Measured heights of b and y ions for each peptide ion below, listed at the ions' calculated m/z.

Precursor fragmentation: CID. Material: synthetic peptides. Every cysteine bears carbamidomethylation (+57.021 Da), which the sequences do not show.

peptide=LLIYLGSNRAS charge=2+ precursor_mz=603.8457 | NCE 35
177.087 1 y2
227.175 21 b2
296.146 1 y6^2
333.188 3 y3
340.259 18 b3
352.688 1 y7^2
434.220 1 y8^2
447.231 11 y4
490.762 23 y9^2
503.323 40 b4
515.806 78 b9^2
534.263 18 y5
547.304 4 y10^2
551.324 100 b10^2
591.284 94 y6
616.407 30 b5
673.428 13 b6
704.369 34 y7
760.460 5 b7
867.432 44 y8
874.503 2 b8
980.516 20 y9
1030.604 9 b9
1093.600 1 y10
1101.641 1 b10

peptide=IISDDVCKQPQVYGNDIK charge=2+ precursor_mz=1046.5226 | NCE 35
314.207 1 b3
375.224 3 y3
429.234 1 b4
489.267 2 y4
517.269 1 y9^2
530.261 6 b9^2
544.261 3 b5
546.288 14 y5
581.299 2 y10^2
643.330 8 b6
645.346 2 y11^2
692.350 4 b12^2
709.352 32 y6
725.361 4 y12^2
773.882 1 b13^2
774.896 18 y13^2
802.393 1 b14^2
803.360 7 b7
808.420 12 y7
832.409 20 y14^2
859.414 2 b15^2
889.923 3 y15^2
916.928 4 b16^2
931.455 14 b8
933.439 17 y16^2
936.479 3 y8
973.470 5 b17^2
989.981 2 y17^2
1033.531 100 y9
1059.514 40 b9
1156.567 2 b10
1161.590 16 y10
1284.625 7 b11
1289.685 17 y11
1383.694 26 b12
1449.715 21 y12
1546.757 11 b13
1548.784 7 y13
1603.778 2 b14
1663.811 2 y14
1717.821 2 b15
1778.838 1 y15
1832.848 26 b16
1865.870 2 y16
1945.932 1 b17
1978.954 1 y17

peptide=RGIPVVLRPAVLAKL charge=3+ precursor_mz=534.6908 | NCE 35
166.121 1 y3^2
212.637 1 b4^2
214.130 1 b2
260.197 4 y2
262.171 1 b5^2
272.197 1 y5^2
311.705 1 b6^2
327.214 1 b3
331.234 2 y3
356.242 1 y7^2
368.247 1 b7^2
424.267 1 b4
434.292 1 y8^2
444.318 1 y4
446.298 6 b8^2
490.834 3 y9^2
530.343 1 b10^2
540.369 1 y10^2
543.386 1 y5
579.877 10 b11^2
589.903 1 y11^2
614.424 1 y6
622.404 10 b6
636.419 32 b12^2
638.429 1 y12^2
671.938 100 b13^2
711.476 1 y7
723.482 1 y14^2
735.985 13 b14^2
867.577 1 y8
891.589 1 b8
980.661 1 y9
988.641 1 b9
1079.730 1 y10
1178.798 1 y11
1275.851 1 y12

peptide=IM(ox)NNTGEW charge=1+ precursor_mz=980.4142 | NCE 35
334.140 1 y2
375.170 8 b3
391.161 2 y3
489.213 37 b4
492.209 5 y4
590.260 37 b5
606.252 14 y5
647.282 14 b6
720.295 81 y6
776.324 100 b7
867.330 13 y7

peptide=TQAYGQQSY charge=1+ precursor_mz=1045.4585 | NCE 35
301.151 2 b3
397.172 6 y3
464.214 6 b4
521.235 4 b5
525.230 6 y4
582.252 19 y5
649.294 32 b6
745.315 63 y6
777.353 61 b7
816.352 100 y7
864.385 60 b8
944.411 1 y8

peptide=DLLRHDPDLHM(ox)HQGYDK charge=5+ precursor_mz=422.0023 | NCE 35
147.113 2 y1
212.459 1 b5^3
213.105 2 y3^2
229.118 3 b2
249.655 1 b4^2
262.140 3 y2
283.152 1 b7^3
298.797 1 y7^3
305.645 3 y5^2
318.185 4 b5^2
321.495 1 b8^3
342.202 1 b3
344.484 3 y8^3
359.189 1 b9^3
374.175 2 y6^2
375.698 12 b6^2
382.178 100 y9^3
404.876 3 b10^3
425.203 1 y3
447.692 4 y7^2
452.872 24 y11^3
481.738 45 b8^2
482.225 32 y4
491.214 9 y12^3
498.303 3 b4
499.574 11 b12^3
516.222 3 y8^2
536.900 3 y13^3
538.280 2 b9^2
542.260 1 b13^3
561.267 1 b14^3
572.764 1 y9^2
588.934 1 y14^3
606.810 1 b10^2
610.283 1 y5
615.621 1 b15^3
630.277 2 y10^2
635.362 1 b5
664.323 1 y16^3
678.804 3 y11^2
680.327 1 b11^2
736.317 1 y12^2
747.342 1 y6
748.857 1 b12^2
750.389 3 b6
812.886 1 b13^2
847.442 1 b7
882.897 1 y14^2
962.469 1 b8

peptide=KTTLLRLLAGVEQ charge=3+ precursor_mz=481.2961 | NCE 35
147.076 4 y1
230.150 1 b2
276.119 3 y2
279.186 1 b5^2
331.198 1 b3
357.237 1 b6^2
375.187 1 y3
413.779 1 b7^2
432.209 2 y4
443.261 1 y8^2
444.282 1 b4
470.321 3 b8^2
499.803 1 y9^2
503.246 1 y5
505.840 5 b9^2
534.350 3 b10^2
556.345 1 y10^2
557.366 1 b5
583.885 30 b11^2
616.330 1 y6
648.406 100 b12^2
657.393 1 y12^2
729.414 1 y7
826.551 1 b7
939.635 1 b8
1010.672 1 b9

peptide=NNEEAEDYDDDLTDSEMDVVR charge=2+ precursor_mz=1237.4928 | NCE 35
358.136 2 b3
373.256 8 y3
487.178 9 b4
488.283 16 y4
558.215 6 b5
619.323 25 y5
640.295 1 y11^2
687.258 14 b6
748.366 18 y6
755.322 1 y13^2
802.285 19 b7
835.398 63 y7
894.367 1 y15^2
950.425 73 y8
958.889 1 y16^2
965.348 16 b8
994.407 2 y17^2
1051.472 100 y9
1080.375 18 b9
1123.450 13 y19^2
1164.557 38 y10
1180.471 15 y20^2
1195.402 19 b10
1279.583 31 y11
1310.429 15 b11
1394.610 40 y12
1423.513 18 b12
1509.637 68 y13
1524.561 10 b13
1639.588 14 b14
1672.701 43 y14
1726.620 7 b15
1787.728 44 y15
1855.662 9 b16
1916.770 18 y16
1986.703 6 b17
1987.807 24 y17

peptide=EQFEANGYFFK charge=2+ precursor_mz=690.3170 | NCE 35
258.108 7 b2
294.181 15 y2
331.171 1 y5^2
388.192 5 y6^2
405.177 3 b3
441.250 45 y3
488.232 4 y8^2
534.219 3 b4
561.766 45 y9^2
604.313 13 y4
605.257 6 b5
625.796 2 y10^2
661.334 61 y5
719.299 3 b6
775.377 84 y6
776.321 27 b7
846.414 100 y7
939.384 3 b8
975.457 41 y8
1086.453 3 b9
1122.526 46 y9
1233.521 3 b10

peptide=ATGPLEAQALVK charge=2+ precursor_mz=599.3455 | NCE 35
173.092 1 b2
230.114 1 b3
246.181 6 y2
315.203 1 y6^2
327.166 1 b4
359.265 4 y3
430.302 7 y4
436.266 1 y8^2
440.250 3 b5
484.792 42 y9^2
513.303 100 y10^2
558.361 10 y5
563.827 12 y11^2
569.293 10 b6
629.398 38 y6
640.330 2 b7
758.441 25 y7
768.389 2 b8
839.426 5 b9
871.525 5 y8
952.510 5 b10
968.578 5 y9
1025.599 13 y10
1051.578 7 b11
1126.647 1 y11